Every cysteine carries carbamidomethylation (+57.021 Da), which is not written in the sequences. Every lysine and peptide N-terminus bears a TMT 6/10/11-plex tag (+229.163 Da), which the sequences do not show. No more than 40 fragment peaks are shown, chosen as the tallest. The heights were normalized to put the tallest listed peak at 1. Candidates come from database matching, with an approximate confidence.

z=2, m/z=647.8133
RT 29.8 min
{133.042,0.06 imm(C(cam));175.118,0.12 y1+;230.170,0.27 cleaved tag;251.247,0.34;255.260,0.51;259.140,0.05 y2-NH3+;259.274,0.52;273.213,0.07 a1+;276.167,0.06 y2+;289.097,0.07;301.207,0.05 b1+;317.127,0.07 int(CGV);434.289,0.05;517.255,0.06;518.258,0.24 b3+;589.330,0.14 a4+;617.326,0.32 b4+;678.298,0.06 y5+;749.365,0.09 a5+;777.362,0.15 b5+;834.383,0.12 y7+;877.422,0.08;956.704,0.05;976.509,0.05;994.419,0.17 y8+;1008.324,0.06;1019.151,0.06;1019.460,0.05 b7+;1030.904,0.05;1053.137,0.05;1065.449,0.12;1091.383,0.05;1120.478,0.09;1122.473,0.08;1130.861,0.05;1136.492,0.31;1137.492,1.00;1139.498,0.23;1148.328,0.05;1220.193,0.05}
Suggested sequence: ACGVCQNTR
Assignment confidence: firm, 99%
Modified residues: only the fixed ones | Formula: C47[13C]4H88N17[15N]O17S2 | Monoisotopic mass: 1293.6121 Da | Error: -0.0 ppm | Backbone bonds with an ion: 7 of 8 | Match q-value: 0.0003 | From protein: Metalloendopeptidase (MGAL_10B042933, A0A8B6GRQ7) | Position in protein: 724-732 | Measured neutral mass: 1293.612 Da

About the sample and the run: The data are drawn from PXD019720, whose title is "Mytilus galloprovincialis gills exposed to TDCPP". This one is from Mytilus galloprovincialis. Sample conditions: run type: fraction series; material: gills; mixed conditions: control, solvent control (acetone) and TDCPP 10 µg/L at 7 and 28 days; extract: high pH reversed-phase peptide fraction; fraction: fraction 4. The proteins had been digested by trypsin. The instrument in this experiment was LTQ Orbitrap Elite.